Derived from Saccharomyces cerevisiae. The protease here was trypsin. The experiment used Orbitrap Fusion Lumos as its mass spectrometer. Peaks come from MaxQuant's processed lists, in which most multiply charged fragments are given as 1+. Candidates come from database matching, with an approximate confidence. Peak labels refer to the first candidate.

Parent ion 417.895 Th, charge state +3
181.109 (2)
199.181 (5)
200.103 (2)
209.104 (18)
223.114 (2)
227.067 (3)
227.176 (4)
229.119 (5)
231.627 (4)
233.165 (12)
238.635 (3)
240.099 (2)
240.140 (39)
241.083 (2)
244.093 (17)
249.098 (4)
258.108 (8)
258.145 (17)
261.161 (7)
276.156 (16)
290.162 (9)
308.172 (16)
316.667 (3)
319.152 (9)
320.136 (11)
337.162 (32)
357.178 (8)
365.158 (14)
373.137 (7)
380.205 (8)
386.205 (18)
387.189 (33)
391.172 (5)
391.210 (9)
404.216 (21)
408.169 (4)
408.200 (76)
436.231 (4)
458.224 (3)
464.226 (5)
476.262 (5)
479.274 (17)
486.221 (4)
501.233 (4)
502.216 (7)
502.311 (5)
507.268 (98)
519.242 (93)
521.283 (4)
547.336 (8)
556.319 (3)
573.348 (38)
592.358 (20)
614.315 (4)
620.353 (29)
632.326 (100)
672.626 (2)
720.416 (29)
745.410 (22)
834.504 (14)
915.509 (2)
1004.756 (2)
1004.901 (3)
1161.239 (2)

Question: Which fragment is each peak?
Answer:
* 276.156 = y2
* 404.216 = y3
* 519.242 = y4
* 632.326 = y5
* 316.667 = y5^2
* 745.410 = y6
* 915.509 = y8
* 200.103 = b2
* 337.162 = b3
* 408.200 = b4
* 507.268 = b5
* 620.353 = b6
* 258.145 = y2-18
* 386.205 = y3-18
* 387.189 = y3-17
* 501.233 = y4-18
* 502.216 = y4-17
* 614.315 = y5-18
* 319.152 = b3-18
* 320.136 = b3-17
* 391.172 = b4-17
* 380.205 = a4
* 479.274 = a5
* 592.358 = a6
* 181.109 = internal HA-28
* 199.181 = internal IL-28
* 209.104 = internal HA
* 227.176 = internal IL
* 229.119 = internal LD
* 240.099 = internal QE-18
* 244.093 = internal DQ
* 258.108 = internal QE
* 308.172 = internal HAV
* 357.178 = internal LDQ
* 373.137 = internal DQE
* 436.231 = internal QHAV
* 486.221 = internal LDQE

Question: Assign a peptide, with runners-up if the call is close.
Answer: AQHAVILDQEK [very strong, 99%]